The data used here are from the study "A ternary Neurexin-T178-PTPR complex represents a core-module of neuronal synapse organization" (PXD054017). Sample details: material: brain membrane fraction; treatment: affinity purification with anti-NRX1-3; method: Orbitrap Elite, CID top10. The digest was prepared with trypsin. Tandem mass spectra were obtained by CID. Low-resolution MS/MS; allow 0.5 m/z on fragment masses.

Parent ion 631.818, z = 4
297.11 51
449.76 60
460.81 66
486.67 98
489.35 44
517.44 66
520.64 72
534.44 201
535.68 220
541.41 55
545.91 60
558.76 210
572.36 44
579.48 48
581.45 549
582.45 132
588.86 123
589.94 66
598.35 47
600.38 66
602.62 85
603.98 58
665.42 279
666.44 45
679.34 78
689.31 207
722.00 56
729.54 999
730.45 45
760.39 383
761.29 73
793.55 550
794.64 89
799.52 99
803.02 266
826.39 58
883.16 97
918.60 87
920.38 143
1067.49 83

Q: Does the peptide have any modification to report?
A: Yes. To be listed: carbamidomethylation on C15.

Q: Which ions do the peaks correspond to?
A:
689.31	y_6
760.39	y_7
920.38	y_8
460.81	y_8 2+
1067.49	y_9
598.35	y_10 2+
799.52	y_21 3+
545.91	b_9 2+
581.45	b_10 2+
665.42	b_12 2+
729.54	b_13 2+
486.67	b_13 3+
803.02	b_14 2+
535.68	b_14 3+
883.16	b_15 2+
918.60	b_16 2+
793.55	b_21 3+
600.38	y_5-H2O
534.44	y_9 2+ or b_4-NH3
761.29	y_7 isotope

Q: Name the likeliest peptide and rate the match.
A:
1) KHERPESLLAPAQFC(+57.02)AAEQDVK, high